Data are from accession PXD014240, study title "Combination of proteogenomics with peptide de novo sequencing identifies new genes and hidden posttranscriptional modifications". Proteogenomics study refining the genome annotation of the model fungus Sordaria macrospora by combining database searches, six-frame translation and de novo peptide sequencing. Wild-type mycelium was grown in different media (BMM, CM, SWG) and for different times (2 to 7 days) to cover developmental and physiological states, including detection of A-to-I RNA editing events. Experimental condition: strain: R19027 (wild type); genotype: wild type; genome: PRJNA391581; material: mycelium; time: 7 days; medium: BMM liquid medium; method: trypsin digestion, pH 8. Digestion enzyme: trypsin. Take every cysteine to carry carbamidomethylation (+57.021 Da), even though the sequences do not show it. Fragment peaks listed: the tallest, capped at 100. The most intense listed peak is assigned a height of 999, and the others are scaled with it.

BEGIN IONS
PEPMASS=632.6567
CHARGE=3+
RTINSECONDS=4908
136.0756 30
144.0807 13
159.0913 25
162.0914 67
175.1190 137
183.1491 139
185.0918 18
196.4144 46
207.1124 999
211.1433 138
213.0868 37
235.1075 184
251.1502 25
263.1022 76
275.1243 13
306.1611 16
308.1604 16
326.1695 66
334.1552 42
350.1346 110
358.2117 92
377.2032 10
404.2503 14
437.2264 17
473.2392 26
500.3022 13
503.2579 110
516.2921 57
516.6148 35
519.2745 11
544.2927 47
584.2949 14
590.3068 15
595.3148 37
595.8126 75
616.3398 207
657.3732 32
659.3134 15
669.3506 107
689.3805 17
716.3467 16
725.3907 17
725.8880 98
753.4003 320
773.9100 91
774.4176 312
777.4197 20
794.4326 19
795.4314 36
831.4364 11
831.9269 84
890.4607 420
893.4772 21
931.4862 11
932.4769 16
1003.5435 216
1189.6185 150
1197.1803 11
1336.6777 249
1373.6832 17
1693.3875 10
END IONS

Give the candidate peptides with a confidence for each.
SFDPLFWLHHINVDR (99%)

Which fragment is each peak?
immonium W at 159.09; y1 at 175.12; int PL-CO at 183.15; int DP-CO at 185.09; a2 at 207.11; int PL at 211.14; int DP at 213.09; b2 at 235.11; int LH at 251.15; int FD at 263.10; int HH at 275.12; int FW-CO at 306.16; int DPL at 326.17; int FW at 334.16; b3 at 350.13; int PLF at 358.21; y6^2+ at 377.20; int WLH at 437.23; int FDPL at 473.24; y4 at 503.26; int PLFW at 544.29; int FWLH at 584.29; y9^2+ at 595.31; y5 at 616.34; int PLFWL at 657.37; y11^2+ at 725.39; y6 at 753.40; y12^2+ at 773.91; int PLFWLH at 794.43; y13^2+ at 831.44; y7 at 890.46; y8 at 1003.54; y9 at 1189.62; y10 at 1336.68

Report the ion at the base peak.
The ion observed at m/z 207.1124 is a2. It represents the first 2 residues (SF), charge 1+, minus CO.